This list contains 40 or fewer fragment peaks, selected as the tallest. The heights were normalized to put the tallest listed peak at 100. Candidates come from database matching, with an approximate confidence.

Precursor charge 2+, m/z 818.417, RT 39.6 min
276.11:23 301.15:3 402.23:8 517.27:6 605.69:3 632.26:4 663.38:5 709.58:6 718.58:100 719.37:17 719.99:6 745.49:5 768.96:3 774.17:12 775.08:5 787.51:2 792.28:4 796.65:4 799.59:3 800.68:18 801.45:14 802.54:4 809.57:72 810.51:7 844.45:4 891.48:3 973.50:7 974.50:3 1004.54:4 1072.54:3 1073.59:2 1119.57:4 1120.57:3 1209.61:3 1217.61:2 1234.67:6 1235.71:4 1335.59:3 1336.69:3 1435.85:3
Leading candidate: VTPEHVEVIDDTPGK - secure, 99%
Modified residues: none
Theoretical neutral mass: 1634.8152 Da
Intensity explained: 67%
Bond coverage: 11 of 14
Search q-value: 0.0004
From protein: Sortase A (strA, Q8E5N2)
Residues: 184-198
Order not fixed by the main ion series: P3-E4, P13-K15
What each peak is: {"y13²⁺": 718.58, "p-H2O²⁺": 809.57, "y4": 402.23, "y9": 973.50, "y5": 517.27, "b11": 1234.67, "b6": 663.38, "y6": 632.26, "b11 isotope": 1235.71, "b9": 1004.54, "b10": 1119.57, "b7": 792.28, "y8": 844.45, "y9 isotope": 974.50, "y10": 1072.54, "b10 isotope": 1120.57, "b12": 1335.59, "y13": 1435.85, "y11": 1209.61, "y14²⁺": 768.96, "y3": 301.15, "b8": 891.48, "b12 isotope": 1336.69, "b11-NH3": 1217.61, "y10 isotope": 1073.59}

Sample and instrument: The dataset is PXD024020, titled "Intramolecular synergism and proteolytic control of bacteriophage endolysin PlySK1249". The study covers Streptococcus agalactiae FSL S3-026 and Streptococcus dysgalactiae subsp. equisimilis SK1249. The peptides come from proteins digested with trypsin. Fragments were measured at unit resolution, so match them within 0.5 m/z.